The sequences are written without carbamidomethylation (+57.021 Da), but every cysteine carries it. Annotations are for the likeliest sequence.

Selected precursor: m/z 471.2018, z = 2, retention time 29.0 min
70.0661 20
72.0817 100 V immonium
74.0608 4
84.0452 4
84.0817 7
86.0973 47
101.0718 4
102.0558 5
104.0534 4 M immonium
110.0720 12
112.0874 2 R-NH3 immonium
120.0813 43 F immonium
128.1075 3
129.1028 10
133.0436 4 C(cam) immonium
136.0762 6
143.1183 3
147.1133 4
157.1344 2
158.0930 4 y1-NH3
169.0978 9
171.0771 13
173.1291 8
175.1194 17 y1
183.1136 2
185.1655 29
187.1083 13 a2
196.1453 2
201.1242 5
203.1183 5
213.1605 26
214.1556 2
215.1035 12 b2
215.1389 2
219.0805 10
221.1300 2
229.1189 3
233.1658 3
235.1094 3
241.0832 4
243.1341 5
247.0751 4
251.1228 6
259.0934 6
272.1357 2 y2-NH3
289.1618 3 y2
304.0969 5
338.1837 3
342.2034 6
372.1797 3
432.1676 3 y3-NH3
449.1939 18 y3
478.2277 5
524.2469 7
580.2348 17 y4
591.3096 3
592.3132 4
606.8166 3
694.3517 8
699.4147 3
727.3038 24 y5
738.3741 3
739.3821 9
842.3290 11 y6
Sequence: VDFMCNR (0.99)
Modifications: only the fixed ones
Formula: C38H60N12O12S2
Theoretical neutral mass: 940.3895 Da
Intensity explained: 45%
Species: Gibberella zeae

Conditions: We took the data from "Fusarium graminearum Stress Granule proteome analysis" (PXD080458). Source organism: Fusarium graminearum. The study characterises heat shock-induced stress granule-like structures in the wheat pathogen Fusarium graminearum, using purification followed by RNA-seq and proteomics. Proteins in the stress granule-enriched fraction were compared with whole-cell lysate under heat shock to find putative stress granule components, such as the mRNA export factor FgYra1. Sample details: extract: stress granule-enriched fraction. For digestion, trypsin was used. The mass spectrometer was Q Exactive.